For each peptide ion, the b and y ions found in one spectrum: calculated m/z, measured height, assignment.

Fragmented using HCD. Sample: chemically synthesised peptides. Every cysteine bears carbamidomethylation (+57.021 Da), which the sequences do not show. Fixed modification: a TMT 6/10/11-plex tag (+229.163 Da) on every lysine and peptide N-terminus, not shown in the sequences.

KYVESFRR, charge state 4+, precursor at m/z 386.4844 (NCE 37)
x=175.119 y=999 "y1"
x=239.648 y=60 "y3^2"
x=283.164 y=599 "y4^2"
x=294.218 y=629 "b1^2"
x=347.685 y=70 "y5^2"
x=375.749 y=999 "b2^2"
x=397.219 y=130 "y6^2"
x=425.284 y=370 "b3^2"
x=456.940 y=190 "b7^3"
x=478.288 y=60 "y3"
x=478.751 y=200 "y7^2"
x=489.805 y=350 "b4^2"
x=533.321 y=160 "b5^2"
x=565.320 y=100 "y4"
x=587.428 y=70 "b1"
x=694.363 y=160 "y5"
x=793.432 y=60 "y6"

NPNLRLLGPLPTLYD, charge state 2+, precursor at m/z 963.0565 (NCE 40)
x=297.108 y=330 "y2"
x=344.213 y=999 "b1"
x=441.266 y=100 "b2"
x=554.345 y=200 "b8^2"
x=555.309 y=200 "b3"
x=602.872 y=260 "b9^2"
x=608.293 y=210 "y5"
x=659.414 y=420 "b10^2"
x=668.393 y=130 "b4"
x=707.940 y=110 "b11^2"
x=758.464 y=470 "b12^2"
x=824.494 y=100 "b5"
x=1107.684 y=120 "b8"
x=1317.820 y=150 "b10"
x=1581.900 y=140 "y14"

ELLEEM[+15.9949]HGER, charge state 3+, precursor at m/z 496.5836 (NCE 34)
x=175.119 y=240 "y1"
x=249.625 y=549 "y4^2"
x=304.162 y=60 "y2"
x=323.142 y=170 "y5^2"
x=359.213 y=300 "b1"
x=361.183 y=829 "y3"
x=387.664 y=50 "y6^2"
x=452.185 y=10 "y7^2"
x=472.297 y=999 "b2"
x=498.242 y=749 "y4"
x=565.269 y=20 "y9^2"
x=585.381 y=759 "b3"
x=592.795 y=20 "b8^2"
x=645.277 y=90 "y5"
x=657.316 y=30 "b9^2"
x=714.424 y=669 "b4"
x=774.320 y=60 "y6"
x=843.466 y=440 "b5"
x=903.362 y=40 "y7"
x=990.502 y=70 "b6"